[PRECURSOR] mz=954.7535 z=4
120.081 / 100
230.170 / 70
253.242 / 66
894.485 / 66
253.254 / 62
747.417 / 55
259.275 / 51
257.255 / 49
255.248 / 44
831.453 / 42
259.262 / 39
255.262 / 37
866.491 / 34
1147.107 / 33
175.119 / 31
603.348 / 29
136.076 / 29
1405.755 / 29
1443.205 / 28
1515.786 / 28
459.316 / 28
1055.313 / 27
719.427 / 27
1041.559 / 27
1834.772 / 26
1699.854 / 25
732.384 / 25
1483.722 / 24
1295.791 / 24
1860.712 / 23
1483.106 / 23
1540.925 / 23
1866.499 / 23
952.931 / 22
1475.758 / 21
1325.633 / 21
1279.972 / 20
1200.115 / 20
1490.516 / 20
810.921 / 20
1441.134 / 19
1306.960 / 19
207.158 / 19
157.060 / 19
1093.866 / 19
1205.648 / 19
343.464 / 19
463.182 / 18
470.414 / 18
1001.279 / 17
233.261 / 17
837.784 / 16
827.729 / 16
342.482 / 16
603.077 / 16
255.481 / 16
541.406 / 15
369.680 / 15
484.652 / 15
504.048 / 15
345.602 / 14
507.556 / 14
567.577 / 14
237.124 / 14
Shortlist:
* TK(tmt)SSNFFLTYSC(cam)SATEK(tmt)SLNFLVESIVER	fairly high
Modified residues: a TMT 6/10/11-plex tag on K2, carbamidomethylation on C12 and a TMT 6/10/11-plex tag on K17 | Chemical formula: C165[13C]8H273N39[15N]2O53S | Mass error: -0.2 ppm | Share of listed intensity explained: 36% | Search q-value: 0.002 | Organism: Mytilus galloprovincialis | Neutral mass: 3814.985 Da | Stretches of unproven order: T1-K2, S3-N5, L8-K17, S18-L19, N20-L22, S25-E28
Fragment ions:
  120.08 imm. F
  136.08 imm. Y
  175.12 y1
  230.17 cleaved tag
  459.32 b2
  603.35 y5
  719.43 a5
  732.38 y6
  747.42 b5
  831.45 y7
  866.49 a6
  894.49 b6
  1041.56 b7
  1147.11 y18-H2O++
  1205.65 y10
  1405.76 y12

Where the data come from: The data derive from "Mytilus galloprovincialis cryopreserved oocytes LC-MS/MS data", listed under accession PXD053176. Sampled organism(s): Mytilus galloprovincialis. Experimental condition: material: oocytes; multiplexed conditions: seawater control, DMSO 1.5 M, ethylene glycol 1.5 M, each cryoprotectant with flash freezing or monitored slow freezing; fraction: 8. The peptides result from digestion with trypsin. Instrument used: LTQ Orbitrap Elite.